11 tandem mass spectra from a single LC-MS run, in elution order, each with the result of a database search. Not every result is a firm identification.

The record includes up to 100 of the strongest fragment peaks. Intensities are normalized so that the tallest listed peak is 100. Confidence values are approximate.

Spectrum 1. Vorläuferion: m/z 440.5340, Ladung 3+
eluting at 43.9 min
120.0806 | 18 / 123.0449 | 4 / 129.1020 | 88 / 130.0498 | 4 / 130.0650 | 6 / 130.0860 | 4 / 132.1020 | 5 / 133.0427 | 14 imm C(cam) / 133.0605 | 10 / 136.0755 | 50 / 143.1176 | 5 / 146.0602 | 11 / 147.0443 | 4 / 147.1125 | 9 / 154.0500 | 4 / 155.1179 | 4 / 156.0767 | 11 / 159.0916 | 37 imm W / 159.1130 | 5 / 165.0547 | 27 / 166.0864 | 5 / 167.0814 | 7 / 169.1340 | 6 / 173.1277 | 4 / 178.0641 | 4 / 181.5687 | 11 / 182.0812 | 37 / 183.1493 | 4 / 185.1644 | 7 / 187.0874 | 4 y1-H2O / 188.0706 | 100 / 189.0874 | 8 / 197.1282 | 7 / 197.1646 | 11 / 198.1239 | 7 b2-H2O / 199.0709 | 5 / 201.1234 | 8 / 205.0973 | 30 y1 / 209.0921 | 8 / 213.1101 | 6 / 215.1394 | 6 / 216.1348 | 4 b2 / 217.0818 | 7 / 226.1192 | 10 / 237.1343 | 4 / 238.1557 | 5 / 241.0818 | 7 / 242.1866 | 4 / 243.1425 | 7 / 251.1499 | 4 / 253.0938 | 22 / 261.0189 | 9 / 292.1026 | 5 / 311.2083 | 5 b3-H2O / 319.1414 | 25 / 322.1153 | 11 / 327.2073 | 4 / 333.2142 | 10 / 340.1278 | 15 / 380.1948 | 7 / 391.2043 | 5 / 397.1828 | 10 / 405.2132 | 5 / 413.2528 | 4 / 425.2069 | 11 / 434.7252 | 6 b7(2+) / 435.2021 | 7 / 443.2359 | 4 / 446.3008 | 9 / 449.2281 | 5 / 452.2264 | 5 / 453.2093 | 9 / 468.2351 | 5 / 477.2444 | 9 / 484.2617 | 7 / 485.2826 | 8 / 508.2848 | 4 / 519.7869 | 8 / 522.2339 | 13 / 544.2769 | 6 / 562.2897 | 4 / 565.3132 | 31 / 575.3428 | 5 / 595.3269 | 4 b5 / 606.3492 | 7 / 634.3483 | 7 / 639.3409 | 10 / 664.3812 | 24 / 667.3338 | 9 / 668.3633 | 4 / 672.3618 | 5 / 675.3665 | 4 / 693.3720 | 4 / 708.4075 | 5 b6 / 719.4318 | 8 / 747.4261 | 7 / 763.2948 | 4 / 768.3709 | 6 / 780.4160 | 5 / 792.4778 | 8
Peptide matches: {"SKLHEIC[+57.0215]C[+57.0215]SW": "highly likely"}
Precursor error: +0.3 ppm | From protein: Protein phosphatase 1E (PPM1E, Q8WY54)

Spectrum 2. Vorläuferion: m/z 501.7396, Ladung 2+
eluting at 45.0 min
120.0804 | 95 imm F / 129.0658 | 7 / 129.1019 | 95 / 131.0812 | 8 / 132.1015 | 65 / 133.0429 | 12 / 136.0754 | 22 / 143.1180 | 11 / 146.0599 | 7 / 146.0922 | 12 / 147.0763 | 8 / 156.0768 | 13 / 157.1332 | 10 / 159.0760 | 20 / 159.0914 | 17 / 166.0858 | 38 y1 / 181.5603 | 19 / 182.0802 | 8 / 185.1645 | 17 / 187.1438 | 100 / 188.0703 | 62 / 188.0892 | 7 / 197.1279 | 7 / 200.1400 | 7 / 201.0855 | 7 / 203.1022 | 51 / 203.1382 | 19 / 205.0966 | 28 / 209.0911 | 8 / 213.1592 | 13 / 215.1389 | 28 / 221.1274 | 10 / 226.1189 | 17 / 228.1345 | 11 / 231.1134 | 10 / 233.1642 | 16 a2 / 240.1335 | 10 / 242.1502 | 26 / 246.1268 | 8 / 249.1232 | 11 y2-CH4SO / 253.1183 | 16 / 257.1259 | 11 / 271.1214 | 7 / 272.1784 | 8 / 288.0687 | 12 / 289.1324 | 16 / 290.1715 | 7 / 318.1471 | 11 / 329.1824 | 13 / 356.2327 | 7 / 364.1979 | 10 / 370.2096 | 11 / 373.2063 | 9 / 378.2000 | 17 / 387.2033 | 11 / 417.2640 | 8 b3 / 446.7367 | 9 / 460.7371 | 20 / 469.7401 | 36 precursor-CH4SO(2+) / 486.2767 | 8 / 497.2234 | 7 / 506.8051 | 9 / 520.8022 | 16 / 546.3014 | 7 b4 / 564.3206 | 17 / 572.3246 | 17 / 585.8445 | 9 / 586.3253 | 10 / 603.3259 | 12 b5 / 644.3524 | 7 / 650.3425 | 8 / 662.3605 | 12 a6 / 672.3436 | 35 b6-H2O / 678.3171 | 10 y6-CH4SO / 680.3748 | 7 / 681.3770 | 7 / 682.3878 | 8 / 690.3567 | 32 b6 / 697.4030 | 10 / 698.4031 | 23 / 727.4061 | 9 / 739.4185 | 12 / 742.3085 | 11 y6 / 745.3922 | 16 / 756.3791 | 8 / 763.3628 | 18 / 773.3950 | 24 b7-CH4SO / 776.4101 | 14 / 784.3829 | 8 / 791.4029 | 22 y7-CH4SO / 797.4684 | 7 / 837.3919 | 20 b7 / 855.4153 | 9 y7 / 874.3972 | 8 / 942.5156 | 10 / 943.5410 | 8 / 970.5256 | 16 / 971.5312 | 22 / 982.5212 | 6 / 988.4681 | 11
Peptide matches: {"FLREGSM[+15.9949]F": "almost certain"}
Precursor error: +0.6 ppm

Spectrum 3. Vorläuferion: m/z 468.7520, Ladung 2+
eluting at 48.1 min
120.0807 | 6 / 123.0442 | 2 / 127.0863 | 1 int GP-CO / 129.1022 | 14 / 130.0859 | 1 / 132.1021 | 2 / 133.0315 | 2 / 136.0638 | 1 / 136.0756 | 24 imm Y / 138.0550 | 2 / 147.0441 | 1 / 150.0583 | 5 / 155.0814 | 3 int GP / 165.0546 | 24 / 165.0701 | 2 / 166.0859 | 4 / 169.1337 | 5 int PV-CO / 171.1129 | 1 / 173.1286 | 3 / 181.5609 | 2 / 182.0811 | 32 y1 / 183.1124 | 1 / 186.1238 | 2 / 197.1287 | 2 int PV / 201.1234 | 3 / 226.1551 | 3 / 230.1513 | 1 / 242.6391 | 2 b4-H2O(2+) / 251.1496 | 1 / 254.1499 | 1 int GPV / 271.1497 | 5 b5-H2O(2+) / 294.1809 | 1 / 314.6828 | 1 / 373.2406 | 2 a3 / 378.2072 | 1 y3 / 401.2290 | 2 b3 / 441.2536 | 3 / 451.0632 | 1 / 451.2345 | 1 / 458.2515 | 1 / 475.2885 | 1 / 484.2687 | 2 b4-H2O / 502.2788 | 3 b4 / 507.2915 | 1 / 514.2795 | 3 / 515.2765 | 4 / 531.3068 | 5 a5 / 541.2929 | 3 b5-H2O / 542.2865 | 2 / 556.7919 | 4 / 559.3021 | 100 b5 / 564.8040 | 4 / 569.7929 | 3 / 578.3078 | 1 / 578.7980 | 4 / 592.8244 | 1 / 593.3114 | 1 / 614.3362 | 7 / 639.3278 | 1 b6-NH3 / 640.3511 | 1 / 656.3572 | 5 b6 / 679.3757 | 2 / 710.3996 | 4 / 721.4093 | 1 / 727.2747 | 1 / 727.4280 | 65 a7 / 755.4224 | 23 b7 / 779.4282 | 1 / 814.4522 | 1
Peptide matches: {"RMLTGPVY": "highly likely"}
Precursor error: -0.5 ppm | From protein: Cullin-associated NEDD8-dissociated protein 1 (CAND1, Q86VP6)

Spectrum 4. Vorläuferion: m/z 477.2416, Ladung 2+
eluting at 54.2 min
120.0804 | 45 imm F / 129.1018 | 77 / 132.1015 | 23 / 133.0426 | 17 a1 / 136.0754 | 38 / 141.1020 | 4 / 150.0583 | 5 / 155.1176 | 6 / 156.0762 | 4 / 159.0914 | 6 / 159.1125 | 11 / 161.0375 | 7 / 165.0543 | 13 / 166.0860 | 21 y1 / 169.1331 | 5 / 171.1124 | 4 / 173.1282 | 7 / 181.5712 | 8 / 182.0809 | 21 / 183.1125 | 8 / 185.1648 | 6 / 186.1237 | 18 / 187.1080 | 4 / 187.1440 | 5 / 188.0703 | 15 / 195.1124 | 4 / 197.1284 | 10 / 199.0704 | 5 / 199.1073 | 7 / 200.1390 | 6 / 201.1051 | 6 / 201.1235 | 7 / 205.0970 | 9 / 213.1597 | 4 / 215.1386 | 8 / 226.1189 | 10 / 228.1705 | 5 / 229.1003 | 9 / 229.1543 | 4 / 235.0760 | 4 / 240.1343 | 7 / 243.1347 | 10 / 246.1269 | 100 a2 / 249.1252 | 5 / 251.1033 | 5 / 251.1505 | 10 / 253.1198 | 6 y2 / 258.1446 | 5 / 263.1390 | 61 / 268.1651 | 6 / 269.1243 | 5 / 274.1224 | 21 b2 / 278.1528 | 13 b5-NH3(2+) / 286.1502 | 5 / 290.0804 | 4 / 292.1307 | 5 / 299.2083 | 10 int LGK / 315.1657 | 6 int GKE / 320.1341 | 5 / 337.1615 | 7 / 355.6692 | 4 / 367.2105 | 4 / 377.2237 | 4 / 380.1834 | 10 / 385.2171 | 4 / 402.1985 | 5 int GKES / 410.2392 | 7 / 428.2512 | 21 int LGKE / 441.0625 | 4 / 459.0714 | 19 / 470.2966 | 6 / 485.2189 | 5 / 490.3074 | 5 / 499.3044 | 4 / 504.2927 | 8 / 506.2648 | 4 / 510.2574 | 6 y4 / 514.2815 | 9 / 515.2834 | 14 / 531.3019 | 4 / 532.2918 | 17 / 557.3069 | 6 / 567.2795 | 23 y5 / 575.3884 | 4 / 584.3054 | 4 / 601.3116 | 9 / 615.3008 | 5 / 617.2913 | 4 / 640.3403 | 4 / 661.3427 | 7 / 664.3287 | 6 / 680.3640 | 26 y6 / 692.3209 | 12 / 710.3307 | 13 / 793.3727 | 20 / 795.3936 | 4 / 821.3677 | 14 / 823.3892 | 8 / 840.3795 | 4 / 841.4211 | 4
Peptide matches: {"C[+57.0215]ILGKESF": "more likely than not"}

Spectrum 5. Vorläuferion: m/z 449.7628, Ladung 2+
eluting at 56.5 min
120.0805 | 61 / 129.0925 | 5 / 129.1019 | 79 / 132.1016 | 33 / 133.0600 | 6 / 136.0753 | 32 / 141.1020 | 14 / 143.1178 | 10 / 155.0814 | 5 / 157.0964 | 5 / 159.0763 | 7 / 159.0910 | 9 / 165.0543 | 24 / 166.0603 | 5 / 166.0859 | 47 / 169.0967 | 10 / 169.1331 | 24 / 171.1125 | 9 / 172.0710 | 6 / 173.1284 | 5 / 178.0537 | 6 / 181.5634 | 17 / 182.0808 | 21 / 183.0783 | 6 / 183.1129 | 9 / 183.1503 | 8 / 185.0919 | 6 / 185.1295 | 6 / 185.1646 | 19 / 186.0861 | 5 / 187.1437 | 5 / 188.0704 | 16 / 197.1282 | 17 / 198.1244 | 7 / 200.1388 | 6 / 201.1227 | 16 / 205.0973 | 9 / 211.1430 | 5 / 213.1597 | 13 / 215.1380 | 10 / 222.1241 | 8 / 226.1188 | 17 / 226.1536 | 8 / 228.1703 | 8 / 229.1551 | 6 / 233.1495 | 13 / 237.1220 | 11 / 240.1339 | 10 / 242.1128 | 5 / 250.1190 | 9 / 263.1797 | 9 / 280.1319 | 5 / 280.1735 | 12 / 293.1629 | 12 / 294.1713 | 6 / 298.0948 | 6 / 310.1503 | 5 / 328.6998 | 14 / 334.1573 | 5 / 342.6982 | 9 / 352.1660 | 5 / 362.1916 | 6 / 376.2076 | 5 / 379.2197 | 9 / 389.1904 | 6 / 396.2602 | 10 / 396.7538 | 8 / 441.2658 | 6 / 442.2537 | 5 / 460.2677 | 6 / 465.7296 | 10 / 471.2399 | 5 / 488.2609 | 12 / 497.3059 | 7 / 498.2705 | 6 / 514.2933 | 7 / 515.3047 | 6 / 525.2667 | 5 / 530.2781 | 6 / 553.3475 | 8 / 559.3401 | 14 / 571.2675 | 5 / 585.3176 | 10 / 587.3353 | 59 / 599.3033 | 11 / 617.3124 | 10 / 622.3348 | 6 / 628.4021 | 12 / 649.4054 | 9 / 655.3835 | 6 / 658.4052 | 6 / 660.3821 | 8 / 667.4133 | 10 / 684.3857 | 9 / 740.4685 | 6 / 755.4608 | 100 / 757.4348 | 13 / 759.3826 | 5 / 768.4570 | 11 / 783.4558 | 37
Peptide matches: not identified

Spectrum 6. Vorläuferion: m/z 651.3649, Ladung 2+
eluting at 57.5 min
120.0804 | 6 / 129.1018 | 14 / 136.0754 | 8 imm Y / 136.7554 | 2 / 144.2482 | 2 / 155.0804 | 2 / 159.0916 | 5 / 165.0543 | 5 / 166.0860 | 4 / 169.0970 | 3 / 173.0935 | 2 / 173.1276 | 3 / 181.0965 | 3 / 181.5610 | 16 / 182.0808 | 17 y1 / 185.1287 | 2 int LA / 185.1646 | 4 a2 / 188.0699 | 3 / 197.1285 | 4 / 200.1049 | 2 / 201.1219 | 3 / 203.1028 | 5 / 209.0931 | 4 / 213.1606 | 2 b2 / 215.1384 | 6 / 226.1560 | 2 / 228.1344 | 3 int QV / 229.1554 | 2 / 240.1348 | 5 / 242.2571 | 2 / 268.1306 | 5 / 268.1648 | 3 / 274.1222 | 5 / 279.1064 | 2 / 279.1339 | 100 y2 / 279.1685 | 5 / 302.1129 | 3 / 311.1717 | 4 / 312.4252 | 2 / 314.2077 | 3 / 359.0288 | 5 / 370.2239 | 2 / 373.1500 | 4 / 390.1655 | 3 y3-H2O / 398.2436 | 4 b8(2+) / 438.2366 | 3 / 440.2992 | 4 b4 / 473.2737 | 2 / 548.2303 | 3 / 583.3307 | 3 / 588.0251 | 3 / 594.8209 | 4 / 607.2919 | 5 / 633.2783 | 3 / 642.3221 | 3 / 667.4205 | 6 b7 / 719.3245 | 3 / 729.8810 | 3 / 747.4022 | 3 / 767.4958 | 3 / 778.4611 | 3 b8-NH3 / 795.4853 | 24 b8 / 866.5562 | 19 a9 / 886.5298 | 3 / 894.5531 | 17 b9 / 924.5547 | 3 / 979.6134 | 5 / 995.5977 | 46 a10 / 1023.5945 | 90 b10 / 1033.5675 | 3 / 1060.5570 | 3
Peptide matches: {"VLARGGLQVEPY": "almost certain"}
Precursor error: +1.0 ppm | From protein: Matrix metalloproteinase-28 (MMP28, Q9H239)

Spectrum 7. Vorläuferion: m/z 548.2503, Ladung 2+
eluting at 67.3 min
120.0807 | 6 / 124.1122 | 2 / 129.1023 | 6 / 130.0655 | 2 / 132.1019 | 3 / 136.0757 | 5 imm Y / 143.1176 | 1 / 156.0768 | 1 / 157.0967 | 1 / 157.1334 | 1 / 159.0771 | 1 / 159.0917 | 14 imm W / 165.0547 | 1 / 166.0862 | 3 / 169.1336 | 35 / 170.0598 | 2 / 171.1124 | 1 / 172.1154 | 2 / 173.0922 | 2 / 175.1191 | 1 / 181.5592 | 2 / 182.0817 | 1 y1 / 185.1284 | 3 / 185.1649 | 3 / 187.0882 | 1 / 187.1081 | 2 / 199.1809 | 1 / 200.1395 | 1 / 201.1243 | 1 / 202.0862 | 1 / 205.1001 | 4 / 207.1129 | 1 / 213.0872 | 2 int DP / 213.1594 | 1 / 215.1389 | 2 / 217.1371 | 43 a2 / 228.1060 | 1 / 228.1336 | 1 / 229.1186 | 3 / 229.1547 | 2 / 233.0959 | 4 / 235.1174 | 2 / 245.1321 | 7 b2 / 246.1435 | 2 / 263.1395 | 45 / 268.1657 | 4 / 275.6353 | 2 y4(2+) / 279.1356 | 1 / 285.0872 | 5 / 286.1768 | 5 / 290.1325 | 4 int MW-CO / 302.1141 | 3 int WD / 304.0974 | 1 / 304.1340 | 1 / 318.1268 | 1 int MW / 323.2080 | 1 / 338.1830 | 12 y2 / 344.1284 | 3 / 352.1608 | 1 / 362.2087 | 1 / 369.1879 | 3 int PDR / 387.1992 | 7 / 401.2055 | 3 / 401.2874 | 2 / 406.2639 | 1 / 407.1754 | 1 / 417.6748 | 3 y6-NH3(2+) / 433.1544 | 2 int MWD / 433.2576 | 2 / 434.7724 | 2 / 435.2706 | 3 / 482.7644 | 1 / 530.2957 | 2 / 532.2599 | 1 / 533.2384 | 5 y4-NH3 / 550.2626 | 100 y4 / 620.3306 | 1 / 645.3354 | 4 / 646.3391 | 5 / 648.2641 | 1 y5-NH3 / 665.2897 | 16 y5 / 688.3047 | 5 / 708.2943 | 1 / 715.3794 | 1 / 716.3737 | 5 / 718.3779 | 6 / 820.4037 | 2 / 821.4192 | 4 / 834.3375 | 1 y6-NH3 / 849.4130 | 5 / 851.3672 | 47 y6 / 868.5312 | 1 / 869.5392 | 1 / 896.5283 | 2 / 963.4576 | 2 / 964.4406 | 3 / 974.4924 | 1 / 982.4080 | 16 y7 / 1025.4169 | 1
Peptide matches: {"IMWDPDRY": "almost certain"}
Precursor error: +0.5 ppm | From protein: MAGUK p55 subfamily member 2 (MPP2, Q14168)

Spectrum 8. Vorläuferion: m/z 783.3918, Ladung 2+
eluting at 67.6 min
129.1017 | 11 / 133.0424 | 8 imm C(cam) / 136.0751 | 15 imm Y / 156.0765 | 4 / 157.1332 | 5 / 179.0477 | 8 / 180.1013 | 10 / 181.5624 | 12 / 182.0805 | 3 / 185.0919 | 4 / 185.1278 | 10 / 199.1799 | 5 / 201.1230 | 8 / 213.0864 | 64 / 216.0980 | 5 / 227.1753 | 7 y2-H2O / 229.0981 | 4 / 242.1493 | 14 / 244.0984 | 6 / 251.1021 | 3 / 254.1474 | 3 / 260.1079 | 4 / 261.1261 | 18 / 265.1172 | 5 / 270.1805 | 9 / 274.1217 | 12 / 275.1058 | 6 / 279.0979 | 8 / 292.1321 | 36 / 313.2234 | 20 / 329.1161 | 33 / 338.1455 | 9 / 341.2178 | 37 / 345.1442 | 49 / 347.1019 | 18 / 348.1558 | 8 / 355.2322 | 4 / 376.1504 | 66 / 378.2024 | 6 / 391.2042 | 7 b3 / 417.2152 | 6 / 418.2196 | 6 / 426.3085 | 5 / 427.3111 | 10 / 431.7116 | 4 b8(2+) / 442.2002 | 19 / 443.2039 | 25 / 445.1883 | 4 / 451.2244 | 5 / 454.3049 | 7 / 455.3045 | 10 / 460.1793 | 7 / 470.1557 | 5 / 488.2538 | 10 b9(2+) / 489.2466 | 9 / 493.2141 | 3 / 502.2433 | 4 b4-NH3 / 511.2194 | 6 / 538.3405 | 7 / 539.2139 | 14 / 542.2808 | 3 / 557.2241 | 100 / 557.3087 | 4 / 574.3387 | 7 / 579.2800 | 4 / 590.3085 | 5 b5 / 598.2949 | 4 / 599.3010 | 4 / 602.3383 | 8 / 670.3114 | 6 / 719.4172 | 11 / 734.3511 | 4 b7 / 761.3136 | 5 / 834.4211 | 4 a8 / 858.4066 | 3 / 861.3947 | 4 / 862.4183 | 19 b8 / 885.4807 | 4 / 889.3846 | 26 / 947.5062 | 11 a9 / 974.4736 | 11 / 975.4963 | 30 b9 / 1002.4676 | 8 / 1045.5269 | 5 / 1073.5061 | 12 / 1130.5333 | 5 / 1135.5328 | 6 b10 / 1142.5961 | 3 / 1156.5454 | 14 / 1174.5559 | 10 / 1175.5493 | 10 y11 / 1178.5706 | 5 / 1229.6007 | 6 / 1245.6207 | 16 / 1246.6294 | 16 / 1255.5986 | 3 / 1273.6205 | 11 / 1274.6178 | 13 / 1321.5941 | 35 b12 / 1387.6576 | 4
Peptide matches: {"YARQAGSQLC[+57.0215]ADIL": "highly likely"}
Precursor error: +1.4 ppm | From protein: Arf-GAP with GTPase, ANK repeat and PH domain-containing protein 2 (AGAP2, Q99490)

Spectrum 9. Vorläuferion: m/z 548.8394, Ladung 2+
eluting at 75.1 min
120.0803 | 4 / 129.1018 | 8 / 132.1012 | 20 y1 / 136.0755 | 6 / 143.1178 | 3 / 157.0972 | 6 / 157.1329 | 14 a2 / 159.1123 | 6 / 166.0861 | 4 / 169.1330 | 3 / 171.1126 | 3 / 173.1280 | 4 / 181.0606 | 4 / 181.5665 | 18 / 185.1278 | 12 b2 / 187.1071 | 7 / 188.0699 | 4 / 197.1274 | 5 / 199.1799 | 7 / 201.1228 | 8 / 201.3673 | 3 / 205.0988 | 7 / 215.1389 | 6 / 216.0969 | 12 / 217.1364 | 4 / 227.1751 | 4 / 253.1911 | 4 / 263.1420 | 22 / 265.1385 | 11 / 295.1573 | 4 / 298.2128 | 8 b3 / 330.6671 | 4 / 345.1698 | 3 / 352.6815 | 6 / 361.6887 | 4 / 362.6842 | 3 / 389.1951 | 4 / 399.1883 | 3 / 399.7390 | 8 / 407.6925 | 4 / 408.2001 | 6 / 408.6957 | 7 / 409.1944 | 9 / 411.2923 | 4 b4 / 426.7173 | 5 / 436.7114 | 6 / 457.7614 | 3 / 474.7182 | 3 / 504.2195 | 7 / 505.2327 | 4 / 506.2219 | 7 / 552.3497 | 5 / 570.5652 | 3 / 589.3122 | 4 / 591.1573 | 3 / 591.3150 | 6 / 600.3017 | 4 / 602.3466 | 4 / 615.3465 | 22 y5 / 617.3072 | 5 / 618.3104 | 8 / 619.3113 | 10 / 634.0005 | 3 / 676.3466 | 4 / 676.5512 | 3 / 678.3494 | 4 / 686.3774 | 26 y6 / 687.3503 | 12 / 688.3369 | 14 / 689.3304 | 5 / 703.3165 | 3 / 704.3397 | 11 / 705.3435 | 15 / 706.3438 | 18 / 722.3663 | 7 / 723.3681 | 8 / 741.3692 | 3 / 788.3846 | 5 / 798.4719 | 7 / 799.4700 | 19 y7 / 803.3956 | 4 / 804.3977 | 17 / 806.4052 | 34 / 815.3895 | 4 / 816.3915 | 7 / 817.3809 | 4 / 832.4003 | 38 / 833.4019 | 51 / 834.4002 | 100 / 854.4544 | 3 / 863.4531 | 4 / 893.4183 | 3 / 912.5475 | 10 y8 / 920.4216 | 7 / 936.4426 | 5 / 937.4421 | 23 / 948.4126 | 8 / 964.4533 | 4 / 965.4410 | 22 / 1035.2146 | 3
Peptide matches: {"ALILAPTREL": "more likely than not"}

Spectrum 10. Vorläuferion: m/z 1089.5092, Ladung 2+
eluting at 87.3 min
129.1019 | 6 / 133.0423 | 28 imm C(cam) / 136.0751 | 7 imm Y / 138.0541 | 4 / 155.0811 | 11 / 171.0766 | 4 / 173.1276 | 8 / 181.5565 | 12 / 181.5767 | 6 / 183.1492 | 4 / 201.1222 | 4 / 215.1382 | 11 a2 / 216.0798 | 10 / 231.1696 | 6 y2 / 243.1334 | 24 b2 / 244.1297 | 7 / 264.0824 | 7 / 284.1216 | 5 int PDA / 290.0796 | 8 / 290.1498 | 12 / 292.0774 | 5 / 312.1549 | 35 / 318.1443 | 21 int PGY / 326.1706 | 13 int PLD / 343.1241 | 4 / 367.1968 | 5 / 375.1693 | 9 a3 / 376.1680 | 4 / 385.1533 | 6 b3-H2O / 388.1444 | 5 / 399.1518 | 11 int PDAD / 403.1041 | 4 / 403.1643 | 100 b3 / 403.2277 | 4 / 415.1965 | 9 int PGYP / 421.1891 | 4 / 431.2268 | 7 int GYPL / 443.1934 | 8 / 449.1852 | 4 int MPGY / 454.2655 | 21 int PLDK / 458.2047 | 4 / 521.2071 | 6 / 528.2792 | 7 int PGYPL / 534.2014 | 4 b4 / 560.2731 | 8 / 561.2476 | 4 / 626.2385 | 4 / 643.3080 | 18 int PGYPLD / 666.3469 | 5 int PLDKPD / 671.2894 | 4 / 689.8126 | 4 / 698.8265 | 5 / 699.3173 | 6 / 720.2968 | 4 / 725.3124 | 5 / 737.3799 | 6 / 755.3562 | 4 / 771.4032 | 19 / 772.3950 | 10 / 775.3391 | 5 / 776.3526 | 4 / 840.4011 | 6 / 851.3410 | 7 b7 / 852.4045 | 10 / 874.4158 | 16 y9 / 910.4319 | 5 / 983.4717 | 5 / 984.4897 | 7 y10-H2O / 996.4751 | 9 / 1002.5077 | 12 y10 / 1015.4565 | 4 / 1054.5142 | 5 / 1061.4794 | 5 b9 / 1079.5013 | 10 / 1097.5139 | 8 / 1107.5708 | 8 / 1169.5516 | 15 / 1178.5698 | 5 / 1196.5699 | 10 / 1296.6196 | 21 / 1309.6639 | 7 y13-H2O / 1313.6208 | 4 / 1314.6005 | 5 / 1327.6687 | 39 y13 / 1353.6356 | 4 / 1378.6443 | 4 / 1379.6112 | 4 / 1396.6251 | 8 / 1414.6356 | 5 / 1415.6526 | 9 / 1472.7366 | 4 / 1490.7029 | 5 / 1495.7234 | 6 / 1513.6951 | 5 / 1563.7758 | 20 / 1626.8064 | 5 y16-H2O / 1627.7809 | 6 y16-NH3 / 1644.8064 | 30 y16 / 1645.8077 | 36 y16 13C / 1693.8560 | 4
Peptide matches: {"LEC[+57.0215]MPGYPLDKPDADGSTVL": "highly likely"}
Precursor error: +0.8 ppm | From protein: Rabankyrin-5 (ANKFY1, Q9P2R3)

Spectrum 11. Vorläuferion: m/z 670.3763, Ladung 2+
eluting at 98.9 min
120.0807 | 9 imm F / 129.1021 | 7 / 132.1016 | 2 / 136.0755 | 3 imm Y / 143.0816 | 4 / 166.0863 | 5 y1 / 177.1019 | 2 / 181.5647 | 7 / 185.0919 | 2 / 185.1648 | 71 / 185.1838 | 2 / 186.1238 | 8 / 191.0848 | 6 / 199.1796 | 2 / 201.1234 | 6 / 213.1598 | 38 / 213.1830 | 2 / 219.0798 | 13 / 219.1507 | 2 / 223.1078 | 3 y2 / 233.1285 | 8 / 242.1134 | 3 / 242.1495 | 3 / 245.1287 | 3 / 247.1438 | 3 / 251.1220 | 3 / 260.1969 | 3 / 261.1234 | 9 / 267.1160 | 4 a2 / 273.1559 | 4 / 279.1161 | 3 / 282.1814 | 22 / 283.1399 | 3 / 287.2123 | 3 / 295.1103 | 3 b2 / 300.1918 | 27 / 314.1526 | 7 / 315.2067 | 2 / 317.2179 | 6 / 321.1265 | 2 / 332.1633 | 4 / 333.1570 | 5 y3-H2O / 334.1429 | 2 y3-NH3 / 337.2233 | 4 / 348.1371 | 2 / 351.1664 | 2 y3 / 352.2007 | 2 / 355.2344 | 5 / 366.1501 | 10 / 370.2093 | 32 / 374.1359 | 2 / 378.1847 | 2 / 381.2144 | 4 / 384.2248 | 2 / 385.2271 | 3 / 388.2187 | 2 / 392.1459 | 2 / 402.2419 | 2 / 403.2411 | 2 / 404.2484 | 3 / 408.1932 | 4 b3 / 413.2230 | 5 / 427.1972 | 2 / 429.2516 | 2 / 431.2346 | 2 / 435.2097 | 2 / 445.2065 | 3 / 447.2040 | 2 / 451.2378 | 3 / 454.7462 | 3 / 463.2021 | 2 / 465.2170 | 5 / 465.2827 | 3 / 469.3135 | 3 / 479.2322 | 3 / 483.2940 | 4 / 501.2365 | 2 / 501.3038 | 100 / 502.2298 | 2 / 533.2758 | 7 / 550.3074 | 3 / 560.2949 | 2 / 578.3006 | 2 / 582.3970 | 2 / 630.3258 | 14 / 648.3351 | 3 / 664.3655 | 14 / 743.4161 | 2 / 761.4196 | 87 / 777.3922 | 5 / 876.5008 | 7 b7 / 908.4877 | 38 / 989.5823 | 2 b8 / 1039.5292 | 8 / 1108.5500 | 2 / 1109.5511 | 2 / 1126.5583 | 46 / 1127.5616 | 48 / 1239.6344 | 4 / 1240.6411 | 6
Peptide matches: {"MYIKQVIIQGF": "less likely"}
Apparently also in the isolation window: VLSMFPYPSGKL, charge 2, m/z 669.86; its peaks: 132.1016 [y1], 213.1598 [b2], 260.1969 [y2], 300.1918 [b3], 317.2179 [y3], 404.2484 [y4], 431.2346 [b4], 501.3038 [y5], 578.3006 [b5], 664.3655 [y6], 761.4196 [y7], 908.4877 [y8], 1039.5292 [y9], 1126.5583 [y10]

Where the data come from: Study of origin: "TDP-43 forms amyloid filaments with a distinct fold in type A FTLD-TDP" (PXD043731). Origin (species): Homo sapiens. Proteins were digested with chymotrypsin. Fragment spectra were generated by HCD and measured on Orbitrap Eclipse.